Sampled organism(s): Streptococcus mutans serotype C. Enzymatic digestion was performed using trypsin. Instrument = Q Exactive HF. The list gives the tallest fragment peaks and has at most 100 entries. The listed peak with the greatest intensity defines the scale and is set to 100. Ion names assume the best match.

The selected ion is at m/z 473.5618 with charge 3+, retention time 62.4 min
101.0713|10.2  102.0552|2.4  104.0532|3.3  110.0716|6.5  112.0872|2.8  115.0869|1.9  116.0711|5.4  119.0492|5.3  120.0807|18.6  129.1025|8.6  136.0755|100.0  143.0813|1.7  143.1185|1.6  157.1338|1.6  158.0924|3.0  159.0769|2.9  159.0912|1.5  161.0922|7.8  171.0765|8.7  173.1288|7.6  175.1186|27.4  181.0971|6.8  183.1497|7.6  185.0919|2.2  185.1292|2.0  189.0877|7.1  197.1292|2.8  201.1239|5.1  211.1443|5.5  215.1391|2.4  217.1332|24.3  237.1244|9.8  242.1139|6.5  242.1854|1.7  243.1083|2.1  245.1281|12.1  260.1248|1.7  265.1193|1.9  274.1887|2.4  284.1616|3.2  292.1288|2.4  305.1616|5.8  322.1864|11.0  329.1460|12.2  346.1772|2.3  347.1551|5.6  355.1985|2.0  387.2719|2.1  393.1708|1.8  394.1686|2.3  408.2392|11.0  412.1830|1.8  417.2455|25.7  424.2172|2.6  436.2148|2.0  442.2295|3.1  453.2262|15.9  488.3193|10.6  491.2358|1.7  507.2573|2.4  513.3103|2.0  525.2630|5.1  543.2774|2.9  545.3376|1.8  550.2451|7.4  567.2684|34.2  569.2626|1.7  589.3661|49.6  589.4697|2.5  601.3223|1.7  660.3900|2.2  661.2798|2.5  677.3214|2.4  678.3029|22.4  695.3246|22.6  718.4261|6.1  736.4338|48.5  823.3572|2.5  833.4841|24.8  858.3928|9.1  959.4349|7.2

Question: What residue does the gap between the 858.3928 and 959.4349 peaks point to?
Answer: A difference of 101.0421 is observed; it matches threonine (T), residue mass 101.0477.

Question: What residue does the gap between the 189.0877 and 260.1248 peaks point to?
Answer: Between the peaks lies a gap of 71.0371, matching alanine (A), for which the residue mass is 71.0371.

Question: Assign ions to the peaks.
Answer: [(101.0713, "Imm-Q"), (104.0532, "Imm-M"), (112.0872, "Imm-R-NH3"), (120.0807, "Imm-F"), (136.0755, "Imm-Y"), (158.0924, "y1-NH3"), (159.0769, "internal SA"), (161.0922, "a2"), (171.0765, "b2-H2O"), (173.1288, "internal SI-CO"), (175.1186, "y1"), (189.0877, "b2"), (197.1292, "internal IT-H2O"), (201.1239, "internal SI"), (215.1391, "internal IT"), (237.1244, "internal TY-CO"), (242.1139, "b3-H2O"), (243.1083, "internal QN"), (260.1248, "b3"), (265.1193, "internal TY"), (292.1288, "internal YQ"), (305.1616, "y2-NH3"), (322.1864, "y2"), (329.1460, "b4-H2O"), (347.1551, "b4"), (442.2295, "b5-H2O"), (453.2262, "y3"), (543.2774, "b6-H2O"), (550.2451, "y4-NH3"), (567.2684, "y4"), (678.3029, "y5-NH3"), (695.3246, "y5"), (858.3928, "y6"), (959.4349, "y7")]

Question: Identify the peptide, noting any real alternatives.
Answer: TSASITYQNMFR, 0.99
Probably co-isolated: IPFTTLVR, 2+, precursor 473.79. Ions: b2 211.1443, y2 274.1887, y3 387.2719, y4 488.3193, y5 589.3661, y6 736.4338, y7 833.4841